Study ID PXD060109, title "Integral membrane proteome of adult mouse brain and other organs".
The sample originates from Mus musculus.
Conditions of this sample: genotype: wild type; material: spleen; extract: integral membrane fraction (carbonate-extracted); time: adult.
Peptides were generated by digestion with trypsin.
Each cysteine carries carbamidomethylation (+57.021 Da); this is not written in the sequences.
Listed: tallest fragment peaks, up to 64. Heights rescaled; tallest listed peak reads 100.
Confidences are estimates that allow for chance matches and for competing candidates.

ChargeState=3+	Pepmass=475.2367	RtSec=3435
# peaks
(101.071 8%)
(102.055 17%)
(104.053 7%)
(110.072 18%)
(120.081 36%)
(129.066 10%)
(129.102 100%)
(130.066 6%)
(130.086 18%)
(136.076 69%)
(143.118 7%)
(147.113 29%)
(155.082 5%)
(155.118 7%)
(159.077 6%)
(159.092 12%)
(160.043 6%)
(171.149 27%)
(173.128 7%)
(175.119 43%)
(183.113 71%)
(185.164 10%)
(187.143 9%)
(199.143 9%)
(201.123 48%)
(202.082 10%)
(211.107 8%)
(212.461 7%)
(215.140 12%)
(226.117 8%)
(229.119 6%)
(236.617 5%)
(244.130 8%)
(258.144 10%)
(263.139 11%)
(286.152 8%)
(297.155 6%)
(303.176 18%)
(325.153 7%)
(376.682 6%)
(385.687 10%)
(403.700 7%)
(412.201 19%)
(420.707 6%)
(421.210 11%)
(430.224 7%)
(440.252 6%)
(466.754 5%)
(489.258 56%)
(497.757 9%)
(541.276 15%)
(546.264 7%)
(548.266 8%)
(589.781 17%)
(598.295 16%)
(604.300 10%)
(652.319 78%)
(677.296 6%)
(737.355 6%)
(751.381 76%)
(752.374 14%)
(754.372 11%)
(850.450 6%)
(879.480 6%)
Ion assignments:
  101.071 imm Q
  102.055 a1
  136.076 imm Y
  159.092 imm W
  175.119 y1
  201.123 a2
  202.082 int(NS)
  211.107 b2-H2O
  229.119 b2
  236.617 y3-NH3^2
  244.130 int(DK)
  263.139 int(VY)
  286.152 y2-NH3
  303.176 y2
  325.153 b3-H2O
  440.252 y6^2
  489.258 y3
  497.757 y7^2
  541.276 y8^2
  589.781 y9-NH3^2
  598.295 y9^2
  652.319 y4
  751.381 y5
  754.372 b7-H2O
  879.480 y6
ID: EVNSDKVYWQR 0.99
Mods: none | Calculated monoisotopic mass: 1422.6892 Da | Error: -0.6 ppm | Organism: Mus musculus | Peptide ends: one end was not made by the enzyme | Stretches of unproven order: E1-V2